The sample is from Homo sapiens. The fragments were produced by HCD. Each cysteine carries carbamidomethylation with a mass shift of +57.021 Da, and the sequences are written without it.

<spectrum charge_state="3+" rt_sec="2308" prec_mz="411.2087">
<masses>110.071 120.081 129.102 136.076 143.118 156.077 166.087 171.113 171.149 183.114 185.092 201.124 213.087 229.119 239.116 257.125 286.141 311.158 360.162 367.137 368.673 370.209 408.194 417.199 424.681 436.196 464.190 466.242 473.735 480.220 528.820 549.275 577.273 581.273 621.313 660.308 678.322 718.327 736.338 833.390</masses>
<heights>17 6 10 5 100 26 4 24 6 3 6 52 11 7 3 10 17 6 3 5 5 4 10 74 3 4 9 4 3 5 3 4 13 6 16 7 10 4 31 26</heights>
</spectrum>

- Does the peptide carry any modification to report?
  No, none.

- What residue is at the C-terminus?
  H (histidine).

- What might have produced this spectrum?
  1) GLDLPDGGHLTH (99%)

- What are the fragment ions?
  {"a2": 143.118, "y8^2": 417.199, "int. LD-CO": 201.124, "y7": 736.338, "y8": 833.390, "y1": 156.077, "b2": 171.113, "b3": 286.141, "imm. H": 110.071, "y6": 621.313, "int. PDGGHL": 577.273, "int. PD": 213.087, "y2": 257.125, "y8-H2O^2": 408.194, "int. PDGGH": 464.190, "int. LD": 229.119, "int. PD-CO": 185.092, "y6^2": 311.158, "y7^2": 368.673, "int. DGGH": 367.137, "y3": 370.209, "y7-H2O": 718.327, "y2-H2O": 239.116}

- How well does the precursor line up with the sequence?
  The theoretical m/z is 411.2070, which gives an error of +4.0 ppm.

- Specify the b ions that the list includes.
  b2 and b3.

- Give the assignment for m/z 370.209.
  Peak m/z 370.209 -> y3: the last 3 residues (LTH), charge 1+.